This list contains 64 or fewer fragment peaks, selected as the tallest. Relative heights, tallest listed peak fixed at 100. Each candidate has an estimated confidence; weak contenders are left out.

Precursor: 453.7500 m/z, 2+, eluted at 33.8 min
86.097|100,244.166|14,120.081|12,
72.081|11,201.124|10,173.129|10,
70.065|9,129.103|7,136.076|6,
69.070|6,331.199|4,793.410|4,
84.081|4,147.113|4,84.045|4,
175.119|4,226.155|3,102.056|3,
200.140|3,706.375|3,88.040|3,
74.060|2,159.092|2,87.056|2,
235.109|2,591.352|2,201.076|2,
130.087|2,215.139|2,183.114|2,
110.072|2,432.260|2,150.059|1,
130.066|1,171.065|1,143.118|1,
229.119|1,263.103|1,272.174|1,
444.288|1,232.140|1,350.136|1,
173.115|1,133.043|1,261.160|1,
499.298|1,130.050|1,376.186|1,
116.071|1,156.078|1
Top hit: ISDFLSPK, probability 99%
Modified residues: none
Calculated monoisotopic mass: 905.4858 Da
Precursor mass error: -0.4 ppm
Intensity explained: 75%
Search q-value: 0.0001
Peak annotations: immonium P 70.065, immonium K-NH3 84.081, immonium L/I 86.097, immonium D 88.040, immonium F 120.081, y1-H2O 129.103, y1-NH3 130.087, y1 147.113, a2 173.129, b2-H2O 183.114, b2 201.124, y2-H2O 226.155, int DF-CO 235.109, y2 244.166, int FL 261.160, int DF 263.103, y3 331.199, int SDF 350.136, int DFL 376.186, y4 444.288, y5 591.352, y6 706.375, y7 793.410

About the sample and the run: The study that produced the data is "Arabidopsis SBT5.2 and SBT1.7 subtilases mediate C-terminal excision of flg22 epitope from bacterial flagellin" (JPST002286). The digestion used trypsin. Data were collected with HCD fragmentation on Q Exactive.